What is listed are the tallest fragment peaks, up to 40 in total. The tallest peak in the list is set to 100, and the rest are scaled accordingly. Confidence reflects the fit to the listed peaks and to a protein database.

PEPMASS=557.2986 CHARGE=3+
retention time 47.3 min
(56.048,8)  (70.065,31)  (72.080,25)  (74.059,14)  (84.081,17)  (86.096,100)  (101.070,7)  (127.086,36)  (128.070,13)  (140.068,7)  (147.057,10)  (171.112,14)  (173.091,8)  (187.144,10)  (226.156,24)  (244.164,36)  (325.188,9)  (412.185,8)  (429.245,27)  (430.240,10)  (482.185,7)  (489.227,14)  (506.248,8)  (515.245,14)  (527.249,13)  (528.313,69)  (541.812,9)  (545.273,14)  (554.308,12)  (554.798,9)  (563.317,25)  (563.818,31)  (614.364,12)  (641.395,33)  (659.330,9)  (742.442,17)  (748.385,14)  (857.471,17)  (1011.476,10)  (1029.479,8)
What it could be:
1. LGTASDPK(+43.01)DTIVGQPK | probable
Modified residues: carbamylation on K8
Theoretical neutral mass: 1668.8683 Da
Mass error: +3.4 ppm
Explained intensity: 75%
Bonds covered: 9 of 15
From protein: Nitrous-oxide reductase (nosZ, I3R9L6)
Residues: 393-408
Order taken from the database: L1-G2, T3-D6, P7-K8, G13-Q14
Annotated peaks:
mz,ion
70.065,immonium P
72.080,immonium V
74.059,y1^2
84.081,immonium K-NH3
86.096,immonium L/I
101.070,immonium Q
171.112,b2
173.091,int(TA)
226.156,y2-H2O
244.164,y2
325.188,b4-H2O
429.245,y4
515.245,b10^2
527.249,b6-H2O
528.313,y5
554.308,y10-H2O^2
554.798,y10-NH3^2
563.317,y10^2
563.818,y10^2+i
641.395,y6
742.442,y7
857.471,y8
1011.476,b10-H2O
1029.479,b10

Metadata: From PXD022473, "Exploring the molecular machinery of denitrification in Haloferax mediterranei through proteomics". Sample species: Haloferax mediterranei ATCC 33500. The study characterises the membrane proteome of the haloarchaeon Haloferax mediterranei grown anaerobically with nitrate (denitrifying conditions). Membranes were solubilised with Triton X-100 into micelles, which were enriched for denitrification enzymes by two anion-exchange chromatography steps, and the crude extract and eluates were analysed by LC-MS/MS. Conditions of this sample: strain: R-4 (ATCC 33500); material: membrane fraction (detergent micelles); genotype: wild type; treatment: anaerobic with 50 mM nitrate (denitrifying); time: 6 days anaerobic incubation; medium: 20% salt water with 0.5% yeast extract; extract: Triton X-100 solubilised membrane proteins; method: reversed-phase peptide LC, positive ESI QTOF, Auto MS/MS. Peptides were generated by digestion with trypsin. Ion dissociation was performed by CID.